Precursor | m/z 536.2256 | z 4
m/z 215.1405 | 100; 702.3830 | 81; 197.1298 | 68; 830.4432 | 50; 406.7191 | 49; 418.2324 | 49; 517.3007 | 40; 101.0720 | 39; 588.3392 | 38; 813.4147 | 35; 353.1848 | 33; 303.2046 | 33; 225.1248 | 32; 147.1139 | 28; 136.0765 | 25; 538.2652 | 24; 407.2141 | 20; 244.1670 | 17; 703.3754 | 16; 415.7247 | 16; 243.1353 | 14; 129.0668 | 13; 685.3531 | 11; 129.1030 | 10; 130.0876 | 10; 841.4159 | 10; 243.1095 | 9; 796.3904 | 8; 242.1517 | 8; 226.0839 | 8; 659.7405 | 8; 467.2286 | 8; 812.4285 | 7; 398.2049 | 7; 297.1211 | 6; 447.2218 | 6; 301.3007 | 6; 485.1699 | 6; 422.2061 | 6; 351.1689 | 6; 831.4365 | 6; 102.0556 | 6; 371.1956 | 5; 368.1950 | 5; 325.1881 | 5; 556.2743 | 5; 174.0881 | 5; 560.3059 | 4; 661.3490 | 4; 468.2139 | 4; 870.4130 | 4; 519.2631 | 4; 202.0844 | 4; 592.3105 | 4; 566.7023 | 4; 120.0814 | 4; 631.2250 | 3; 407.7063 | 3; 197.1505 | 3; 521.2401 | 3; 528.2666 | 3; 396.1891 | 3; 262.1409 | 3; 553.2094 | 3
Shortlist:
* TGSHHC[+57.0215]EC[+57.0215]YEGYTLNADK (fairly confident)
Chemical formula: C88H128N26O33S2
Matched intensity: 11%
Bond coverage: 9 of 17
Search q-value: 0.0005
Source protein: Matrilin-3 (MATN3, O15232)
Observed mass: 2140.873 Da
Order not fixed by the main ion series: T1-C8, N15-A16
Labelled peaks: 102.0556 imm E | 129.1030 y1-H2O | 130.0876 y1-NH3 | 136.0765 imm Y | 147.1139 y1 | 262.1409 y2 | 447.2218 y4 | 485.1699 b8 2+ | 560.3059 y5 | 566.7023 b9 2+ | 631.2250 b10 2+ | 659.7405 b11 2+ | 661.3490 y6

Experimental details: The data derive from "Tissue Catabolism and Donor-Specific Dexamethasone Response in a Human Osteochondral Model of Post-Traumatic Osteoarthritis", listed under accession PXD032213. Species of origin: Homo sapiens. Conditions of this sample: material: explant culture medium; clinical group: normal (Collins grade 0-1); treatment: mechanical injury + TNF-alpha/IL-6/sIL-6R; dose: 60% strain impact; 25 ng/mL TNF-alpha + 50 ng/mL IL-6 + 250 ng/mL sIL-6R; time: pooled medium days 3-21; medium: low-glucose phenol red-free DMEM. Protease used: trypsin. MS instrument: Q Exactive HF-X | fragmentation: HCD.